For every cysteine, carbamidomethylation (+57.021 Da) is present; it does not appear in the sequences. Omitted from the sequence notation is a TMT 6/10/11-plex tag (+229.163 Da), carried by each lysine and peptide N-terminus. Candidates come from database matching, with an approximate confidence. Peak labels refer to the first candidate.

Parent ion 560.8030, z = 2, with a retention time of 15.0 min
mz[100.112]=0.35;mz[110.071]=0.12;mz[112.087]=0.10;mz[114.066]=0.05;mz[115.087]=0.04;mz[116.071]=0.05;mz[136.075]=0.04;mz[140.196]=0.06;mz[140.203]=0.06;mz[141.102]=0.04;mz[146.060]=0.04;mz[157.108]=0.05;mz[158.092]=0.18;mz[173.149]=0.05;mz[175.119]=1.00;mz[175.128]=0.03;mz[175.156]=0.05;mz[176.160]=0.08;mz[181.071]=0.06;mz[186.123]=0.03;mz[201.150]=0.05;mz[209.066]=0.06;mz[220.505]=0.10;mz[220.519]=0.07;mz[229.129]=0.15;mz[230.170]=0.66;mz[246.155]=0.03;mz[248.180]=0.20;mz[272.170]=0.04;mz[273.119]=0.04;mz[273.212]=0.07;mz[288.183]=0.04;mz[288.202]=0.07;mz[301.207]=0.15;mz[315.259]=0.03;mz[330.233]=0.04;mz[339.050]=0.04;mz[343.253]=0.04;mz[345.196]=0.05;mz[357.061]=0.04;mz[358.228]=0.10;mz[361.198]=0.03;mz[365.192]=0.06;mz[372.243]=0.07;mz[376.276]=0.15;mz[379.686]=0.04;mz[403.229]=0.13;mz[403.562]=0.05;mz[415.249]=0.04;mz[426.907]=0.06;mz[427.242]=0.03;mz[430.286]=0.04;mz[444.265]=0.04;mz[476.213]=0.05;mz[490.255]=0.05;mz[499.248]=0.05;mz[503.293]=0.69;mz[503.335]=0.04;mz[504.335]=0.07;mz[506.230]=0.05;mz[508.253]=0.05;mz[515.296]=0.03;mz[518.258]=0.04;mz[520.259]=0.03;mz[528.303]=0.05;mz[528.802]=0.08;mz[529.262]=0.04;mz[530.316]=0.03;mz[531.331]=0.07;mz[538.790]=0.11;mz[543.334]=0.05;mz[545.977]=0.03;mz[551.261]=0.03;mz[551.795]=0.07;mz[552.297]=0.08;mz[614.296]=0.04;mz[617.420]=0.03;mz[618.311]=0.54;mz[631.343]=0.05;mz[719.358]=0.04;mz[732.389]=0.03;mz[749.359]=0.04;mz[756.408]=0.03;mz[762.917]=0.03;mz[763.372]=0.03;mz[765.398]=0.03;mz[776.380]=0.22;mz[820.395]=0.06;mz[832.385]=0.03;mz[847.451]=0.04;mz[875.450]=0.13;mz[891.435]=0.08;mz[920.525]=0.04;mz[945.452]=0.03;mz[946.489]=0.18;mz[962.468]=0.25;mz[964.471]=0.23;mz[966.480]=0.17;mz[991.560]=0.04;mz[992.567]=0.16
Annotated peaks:
175.119 y1
246.155 y2
749.359 y7
820.395 y8
301.207 b1
372.243 b2
618.311 b4
719.358 b5
776.380 b6
875.450 b7
946.489 b8
157.108 y1-H2O
158.092 y1-NH3
229.129 y2-NH3
273.212 a1
847.451 a7
551.795 precursor-H2O²⁺
112.087 imm. R-NH3
230.170 cleaved tag
552.297 precursor-H2O²⁺ M+1
Peptide: AAMDTGVAR, confident
Theoretical neutral mass: 1119.5909 Da
Intensity explained: 40%
Bond coverage: 7 of 8
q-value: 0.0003
Observed mass: 1119.591 Da

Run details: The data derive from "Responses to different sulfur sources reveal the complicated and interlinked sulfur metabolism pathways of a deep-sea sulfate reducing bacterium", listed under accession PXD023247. This one is from Oceanidesulfovibrio marinus. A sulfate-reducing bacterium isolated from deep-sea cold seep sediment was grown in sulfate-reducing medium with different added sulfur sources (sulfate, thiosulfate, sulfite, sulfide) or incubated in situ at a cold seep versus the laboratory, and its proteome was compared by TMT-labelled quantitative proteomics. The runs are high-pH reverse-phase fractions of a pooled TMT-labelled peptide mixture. Sample details: run type: fraction series; strain: CS1; material: cells. The protease here was trypsin. MS2 spectra: HCD, acquired on Q Exactive Plus.